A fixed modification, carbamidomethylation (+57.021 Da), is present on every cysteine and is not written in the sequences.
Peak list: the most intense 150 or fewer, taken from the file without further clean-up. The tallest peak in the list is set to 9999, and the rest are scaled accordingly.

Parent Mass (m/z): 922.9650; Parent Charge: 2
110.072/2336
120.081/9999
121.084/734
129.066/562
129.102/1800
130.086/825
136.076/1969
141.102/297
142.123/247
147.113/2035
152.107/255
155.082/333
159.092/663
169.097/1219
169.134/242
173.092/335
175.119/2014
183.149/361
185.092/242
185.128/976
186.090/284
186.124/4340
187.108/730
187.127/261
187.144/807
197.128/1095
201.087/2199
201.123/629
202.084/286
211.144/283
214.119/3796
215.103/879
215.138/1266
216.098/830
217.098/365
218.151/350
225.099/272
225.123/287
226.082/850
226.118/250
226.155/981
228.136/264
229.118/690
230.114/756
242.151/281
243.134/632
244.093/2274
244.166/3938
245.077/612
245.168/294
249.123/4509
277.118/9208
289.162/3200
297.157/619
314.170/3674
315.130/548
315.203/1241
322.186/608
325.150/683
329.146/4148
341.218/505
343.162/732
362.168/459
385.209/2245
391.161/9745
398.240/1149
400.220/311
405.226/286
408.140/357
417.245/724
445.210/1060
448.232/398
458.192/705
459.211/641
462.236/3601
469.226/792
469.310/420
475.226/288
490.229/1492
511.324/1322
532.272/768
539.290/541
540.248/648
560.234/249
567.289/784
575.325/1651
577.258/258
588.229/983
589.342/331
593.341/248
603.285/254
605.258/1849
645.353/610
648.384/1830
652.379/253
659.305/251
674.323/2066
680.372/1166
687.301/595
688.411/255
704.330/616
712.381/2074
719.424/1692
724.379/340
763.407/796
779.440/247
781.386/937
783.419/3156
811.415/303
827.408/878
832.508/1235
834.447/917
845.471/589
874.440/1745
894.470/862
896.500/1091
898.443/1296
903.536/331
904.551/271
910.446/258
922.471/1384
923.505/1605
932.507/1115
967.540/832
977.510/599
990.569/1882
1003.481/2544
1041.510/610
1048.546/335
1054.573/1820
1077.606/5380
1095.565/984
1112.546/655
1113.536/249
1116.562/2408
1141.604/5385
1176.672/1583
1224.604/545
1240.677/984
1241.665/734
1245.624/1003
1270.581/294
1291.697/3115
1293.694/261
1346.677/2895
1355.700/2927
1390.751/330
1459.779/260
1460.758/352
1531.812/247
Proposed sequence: FENVDVSSAIAHLM[+15.9949]APK - 99%
Mass error: +0.9 ppm
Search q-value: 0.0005
Fragment matches:
147.113: y1 +K
244.166: y2 +P
315.203: y3 +A
462.236: y4 +M[+15.9949]
575.325: y5 +L
712.381: y6 +H
783.419: y7 +A
896.500: y8 +I
967.540: y9 +A
1054.573: y10 +S
1141.604: y11 +S
1240.677: y12 +V
1355.700: y13 +D
277.118: b2 +FE
391.161: b3 +N
490.229: b4 +V
605.258: b5 +D
704.330: b6 +V
129.102: y1-18
130.086: y1-17
226.155: y2-18
398.240: y4-64
445.210: y4-17
511.324: y5-64
648.384: y6-64
719.424: y7-64
832.508: y8-64
903.536: y9-64
990.569: y10-64
1077.606: y11-64
1176.672: y12-64
1291.697: y13-64
588.229: b5-17
687.301: b6-17
249.123: a2
577.258: a5
141.102: internal AP-28
169.097: internal AP
185.128: internal AI
186.124: internal NV-28
187.108: internal VS
214.119: internal NV
215.103: internal VD
216.098: internal EN-28
226.082: internal EN-18
244.093: internal EN
314.170: internal VDV
322.186: internal IAH
325.150: internal ENV-18
329.146: internal NVD
343.162: internal ENV
469.226: internal AHLM[+15.9949]
110.072: immonium H
120.081: immonium F
121.084: immonium F isotope
187.127: internal NV-28 isotope
245.168: y2 isotope

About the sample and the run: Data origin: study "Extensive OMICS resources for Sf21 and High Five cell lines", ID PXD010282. The study covers Spodoptera frugiperda and Trichoplusia ni. Sample details: strain: Sf21; material: cells; extract: tryptic peptides, high pH reversed-phase prefractionated; method: MaxQuant Andromeda peak list, HCD FTMS. The sample was digested using trypsin. Fragment peaks have been charge-reduced to 1+ wherever their charge could be determined.